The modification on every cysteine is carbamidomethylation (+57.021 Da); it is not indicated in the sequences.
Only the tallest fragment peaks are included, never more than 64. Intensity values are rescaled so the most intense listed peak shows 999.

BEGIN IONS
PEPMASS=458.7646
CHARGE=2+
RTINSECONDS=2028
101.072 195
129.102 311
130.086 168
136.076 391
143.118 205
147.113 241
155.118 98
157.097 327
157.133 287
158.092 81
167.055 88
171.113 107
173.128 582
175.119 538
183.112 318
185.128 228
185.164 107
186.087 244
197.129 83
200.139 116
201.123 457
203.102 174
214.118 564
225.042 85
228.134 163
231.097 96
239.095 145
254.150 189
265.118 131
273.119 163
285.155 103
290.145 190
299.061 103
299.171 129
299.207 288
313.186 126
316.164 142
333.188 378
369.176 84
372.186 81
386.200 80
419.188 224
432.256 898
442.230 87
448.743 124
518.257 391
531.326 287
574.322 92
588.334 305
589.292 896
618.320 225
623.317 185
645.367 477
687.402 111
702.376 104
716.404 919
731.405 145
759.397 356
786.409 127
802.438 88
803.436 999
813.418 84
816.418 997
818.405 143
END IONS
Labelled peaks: [(175.12, "y1"), (333.19, "y3"), (432.26, "y4"), (531.33, "y5"), (645.37, "y6"), (716.40, "y7"), (803.44, "y8"), (201.12, "b2"), (386.20, "b4"), (158.09, "y1-NH3"), (316.16, "y3-NH3"), (786.41, "y8-NH3"), (183.11, "b2-H2O"), (254.15, "b3-H2O"), (369.18, "b4-NH3"), (173.13, "a2"), (273.12, "SAN internal"), (285.16, "ANV internal"), (313.19, "NVV internal"), (372.19, "SANV internal")]
Proposed sequence: LSANVVGTR
Conf.: very strong
Not ruled out: nothing close
Modifications: none
Monoisotopic mass: 915.5138 Da
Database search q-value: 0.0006
Measured neutral mass: 915.515 Da
Stretches of unproven order: G7-T8

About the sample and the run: Material from Marchantia polymorpha was analysed. Conditions of this sample: run type: fraction series; material: thallus with rhizoids; pooled conditions: Tak-1, Tak-2, Mpfer-1, Mpmri-1; extract: strong cation exchange fractionation; fraction: SCX fraction 5. Digested with trypsin. Mass spectrometer Q Exactive Plus, fragmentation HCD.